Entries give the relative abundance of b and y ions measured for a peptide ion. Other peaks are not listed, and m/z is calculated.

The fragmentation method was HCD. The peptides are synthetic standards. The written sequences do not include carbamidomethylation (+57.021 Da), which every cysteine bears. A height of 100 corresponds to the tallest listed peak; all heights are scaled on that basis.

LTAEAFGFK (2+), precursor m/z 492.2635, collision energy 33
147.113	9	y1
215.139	22	b2
294.181	14	y2
351.203	31	y3
498.271	29	y4
569.308	34	y5
698.351	34	y6
769.388	100	y7
870.436	63	y8

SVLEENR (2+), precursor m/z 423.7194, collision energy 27
175.119	3	y1
187.108	28	b2
289.162	7	y2
300.192	2	b3
330.669	10	y5^2+
418.204	17	y3
547.247	35	y4
660.331	100	y5

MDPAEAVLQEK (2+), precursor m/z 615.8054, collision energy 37
147.113	32	y1
247.075	40	b2
276.155	33	y2
344.127	4	b3
404.214	42	y3
492.772	37	y9^2+
517.298	88	y4
615.244	3	b6
616.366	63	y5
687.404	69	y6
816.446	96	y7
887.483	100	y8
984.536	36	y9
1099.563	7	y10

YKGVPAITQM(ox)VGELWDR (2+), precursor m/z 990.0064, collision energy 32
175.119	43	y1
290.146	6	y2
292.166	63	b2
349.187	43	b3
448.255	41	b4
476.225	14	y3
589.309	24	y4
616.345	6	b6
625.795	4	y10^2+
682.337	4	y11^2+
718.352	8	y5
729.429	10	b7
766.382	37	y13^2+
775.373	33	y6
830.477	4	b8
874.442	22	y7
908.475	8	y16^2+
1021.477	12	y8
1149.536	14	y9
1204.639	4	b11
1250.583	35	y10
1363.667	8	y11
1434.705	8	y12
1531.757	100	y13
1687.847	10	y15

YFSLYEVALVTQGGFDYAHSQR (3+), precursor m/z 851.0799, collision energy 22
311.139	23	b2
390.210	2	y3
398.171	8	b3
511.255	3	b4
674.318	2	b5
683.810	12	y12^2+
733.345	12	y13^2+
789.887	16	y14^2+
803.361	3	b6
825.405	33	y15^2+
874.939	25	y16^2+
902.429	2	b7
939.461	42	y17^2+
1020.992	61	y18^2+
1077.534	17	y19^2+
1121.050	100	y20^2+
1194.585	6	y21^2+

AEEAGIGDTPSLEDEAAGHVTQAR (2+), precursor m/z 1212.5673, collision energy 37
175.119	32	y1
201.087	79	b2
246.156	21	y2
330.130	60	b3
374.215	18	y3
401.167	12	b4
458.188	46	b5
475.262	75	y4
571.272	13	b6
574.331	43	y5
628.294	6	b7
642.302	5	y12^2+
711.390	30	y6
743.321	4	b8
768.411	70	y7
790.887	23	y15^2+
839.448	61	y8
841.411	5	y16^2+
844.368	4	b9
910.485	64	y9
1039.528	83	y10
1154.555	53	y11
1283.597	49	y12
1396.682	17	y13
1483.714	20	y14
1580.766	100	y15
1681.814	18	y16
1796.841	5	y17
1853.862	20	y18

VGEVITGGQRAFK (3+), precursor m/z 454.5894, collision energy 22
157.097	10	b2
286.140	9	b3
382.214	3	y7^2+
385.208	3	b4
432.738	11	y8^2+
489.280	25	y9^2+
538.814	23	y10^2+
603.336	32	y11^2+
631.846	100	y12^2+
763.421	2	y7
864.469	3	y8

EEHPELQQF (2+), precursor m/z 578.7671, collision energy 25
166.086	49	y1
259.092	1	b2
294.145	32	y2
368.169	4	b6^2+
396.151	17	b3
422.203	3	y3
432.198	39	b7^2+
493.204	1	b4
496.228	26	b8^2+
622.247	15	b5
735.331	56	b6
761.383	3	y6
863.389	100	b7
991.448	38	b8

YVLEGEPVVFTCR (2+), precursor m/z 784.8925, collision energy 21
263.139	27	b2
335.150	2	y2
376.223	15	b3
436.197	11	y3
439.731	2	y7^2+
505.266	21	b4
562.287	6	b5
583.266	22	y4
597.285	4	y10^2+
653.827	52	y11^2+
682.334	11	y5
691.330	46	b6
703.361	2	y12^2+
781.403	1	y6
878.455	100	y7
887.451	6	b8
986.519	11	b9
1007.498	11	y8
1064.519	42	y9
1133.588	5	b10
1193.562	23	y10
1306.646	19	y11

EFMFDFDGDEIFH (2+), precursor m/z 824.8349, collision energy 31
156.077	51	y1
277.118	100	b2
303.145	50	y2
408.159	23	b3
416.229	8	y3
545.272	9	y4
717.320	26	y6
832.347	25	y7
979.416	36	y8
1094.443	41	y9
1241.511	29	y10
1372.551	11	y11

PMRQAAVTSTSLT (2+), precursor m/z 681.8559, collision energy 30
120.066	13	y1
229.101	3	b2
233.150	35	y2
320.182	4	y3
328.171	10	b6^2+
377.705	22	b7^2+
385.202	9	b3
421.229	7	y4
428.229	44	b8^2+
471.745	34	b9^2+
508.261	9	y5
513.260	71	b4
522.269	10	b10^2+
565.785	15	b11^2+
584.297	19	b5
609.309	6	y6
622.327	4	b12^2+
655.334	34	b6
754.403	100	b7
855.451	47	b8
942.483	25	b9
1043.530	29	b10
1130.562	53	b11
1243.646	4	b12

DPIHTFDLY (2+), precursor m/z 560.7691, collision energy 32
182.081	100	y1
213.087	3	b2
295.165	10	y2
326.171	2	b3
356.177	7	b6^2+
413.690	13	b7^2+
463.230	20	b4
470.232	2	b8^2+
564.278	18	b5
711.346	30	b6
826.373	87	b7
939.457	23	b8

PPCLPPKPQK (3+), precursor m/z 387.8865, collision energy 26
147.113	15	y1
186.616	3	y3^2+
195.113	2	b2
275.171	2	y2
347.716	9	y6^2+
355.143	25	b3
372.224	72	y3
395.718	2	b7^2+
468.228	100	b4
484.273	5	y8^2+
500.319	8	y4
508.273	2	b9^2+
532.800	51	y9^2+
565.280	13	b5
597.372	30	y5
694.425	51	y6
790.428	3	b7
807.509	13	y7
967.539	4	y8